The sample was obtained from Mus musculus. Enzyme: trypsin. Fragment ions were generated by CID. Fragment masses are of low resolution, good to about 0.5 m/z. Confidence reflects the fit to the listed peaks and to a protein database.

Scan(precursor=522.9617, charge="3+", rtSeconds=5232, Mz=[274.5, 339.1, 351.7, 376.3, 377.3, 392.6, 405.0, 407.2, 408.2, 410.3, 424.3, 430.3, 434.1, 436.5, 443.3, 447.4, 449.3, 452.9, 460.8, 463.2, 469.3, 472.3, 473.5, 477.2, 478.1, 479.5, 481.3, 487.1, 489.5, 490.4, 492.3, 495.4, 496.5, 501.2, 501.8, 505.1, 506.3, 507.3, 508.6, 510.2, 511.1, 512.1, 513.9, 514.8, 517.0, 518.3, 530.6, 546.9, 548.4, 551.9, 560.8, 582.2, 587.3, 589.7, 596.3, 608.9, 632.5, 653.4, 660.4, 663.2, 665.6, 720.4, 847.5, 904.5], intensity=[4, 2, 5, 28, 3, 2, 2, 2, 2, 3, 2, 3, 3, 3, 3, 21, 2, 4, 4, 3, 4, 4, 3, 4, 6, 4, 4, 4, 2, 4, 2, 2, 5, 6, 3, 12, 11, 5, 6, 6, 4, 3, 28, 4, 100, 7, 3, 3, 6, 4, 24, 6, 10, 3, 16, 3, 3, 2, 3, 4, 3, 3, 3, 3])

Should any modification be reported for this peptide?
Yes, this peptide has a TMT 6/10/11-plex tag on K13.

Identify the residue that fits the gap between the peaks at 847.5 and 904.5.
Gap of 57.0 observed, consistent with residue mass 57.0 for glycine (G).

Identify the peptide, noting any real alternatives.
IEHPGLSIGDTAK[TMT6plex] - almost certain

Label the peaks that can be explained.
376.3 is y1, 377.3 is y1 iso1, 447.4 is y2, 517.0 is parent-H2O^3, 548.4 is y3, 560.8 is b11^2, 587.3 is b12-H2O^2, 596.3 is b12^2, 720.4 is y5, 847.5 is b8, 904.5 is b9

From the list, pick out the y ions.
y1, y2, y3 and y5.

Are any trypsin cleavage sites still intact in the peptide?
Zero missed sites.

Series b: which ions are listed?
b8, b9, b11 and b12.